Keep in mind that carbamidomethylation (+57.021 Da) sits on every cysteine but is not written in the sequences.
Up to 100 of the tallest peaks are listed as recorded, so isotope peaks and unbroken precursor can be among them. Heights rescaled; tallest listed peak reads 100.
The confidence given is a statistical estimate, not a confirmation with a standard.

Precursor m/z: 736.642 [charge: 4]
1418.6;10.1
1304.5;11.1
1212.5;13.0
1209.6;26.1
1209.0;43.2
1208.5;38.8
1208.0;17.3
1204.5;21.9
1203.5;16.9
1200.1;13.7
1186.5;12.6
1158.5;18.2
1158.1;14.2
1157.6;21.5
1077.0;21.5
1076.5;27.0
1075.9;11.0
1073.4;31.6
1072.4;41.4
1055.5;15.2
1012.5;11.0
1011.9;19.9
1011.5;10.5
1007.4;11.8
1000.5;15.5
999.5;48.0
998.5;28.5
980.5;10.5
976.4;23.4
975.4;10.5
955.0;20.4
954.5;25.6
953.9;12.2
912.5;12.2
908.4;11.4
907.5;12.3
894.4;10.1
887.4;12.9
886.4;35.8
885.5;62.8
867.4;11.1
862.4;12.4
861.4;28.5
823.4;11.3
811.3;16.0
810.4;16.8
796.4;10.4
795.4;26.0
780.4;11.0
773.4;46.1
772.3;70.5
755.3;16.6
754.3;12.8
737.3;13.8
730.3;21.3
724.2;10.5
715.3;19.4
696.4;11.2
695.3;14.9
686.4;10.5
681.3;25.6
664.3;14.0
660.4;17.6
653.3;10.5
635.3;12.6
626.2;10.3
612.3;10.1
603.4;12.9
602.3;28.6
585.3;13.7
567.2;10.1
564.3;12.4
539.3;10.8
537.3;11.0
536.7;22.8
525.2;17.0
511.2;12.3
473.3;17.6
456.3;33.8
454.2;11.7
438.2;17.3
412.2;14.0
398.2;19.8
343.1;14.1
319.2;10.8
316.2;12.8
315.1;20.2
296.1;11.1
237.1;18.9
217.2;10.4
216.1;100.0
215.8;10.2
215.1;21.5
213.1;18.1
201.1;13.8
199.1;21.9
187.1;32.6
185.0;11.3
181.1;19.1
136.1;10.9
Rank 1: SQVTITYEDGRPVGIDTILISTQHTAK, very high
Modifications: none | Molecular formula: C128H211N35O44 | Intensity explained: 34% | Backbone bonds with an ion: 12 of 26 | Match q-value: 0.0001 | Protein match: S-adenosylmethionine synthase (metK, Q10VU5) | Location: 178-204 | Taxon: Trichodesmium erythraeum | Measured neutral mass: 2942.539 Da | Order taken from the database: S1-Q2, T4-I5, Y7-E8, G10-I18, T22-Q23, T25-K27
Ion assignments:
ion	m/z
b2	216.1
y7	772.3
y8	885.5
y22 2+	1208.5
y8 13C	886.4
y4	456.3
a6	602.3
y9	998.5
y20 2+ or b10-H2O	1076.5
b2-NH3	199.1
y21 2+	1157.6
b3	315.1
b4-H2O	398.2
y4-H2O	438.2
y7-NH3	755.3
y6 2+	343.1
y2-NH3	201.1
y7-H2O	754.3
y18 2+	953.9
y8-H2O	867.4
imm(Y)	136.1
y3	319.2
y19 2+	1011.5
b6-H2O	612.3
a8	894.4
y5-NH3	567.2

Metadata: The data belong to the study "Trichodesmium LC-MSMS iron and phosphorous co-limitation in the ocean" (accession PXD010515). In terms of species, the sample is from Trichodesmium erythraeum IMS101. Sample details: strain: IMS101. Protein cleavage by trypsin. Run on Orbitrap Fusion. Fragment masses are of low resolution, good to about 0.5 m/z.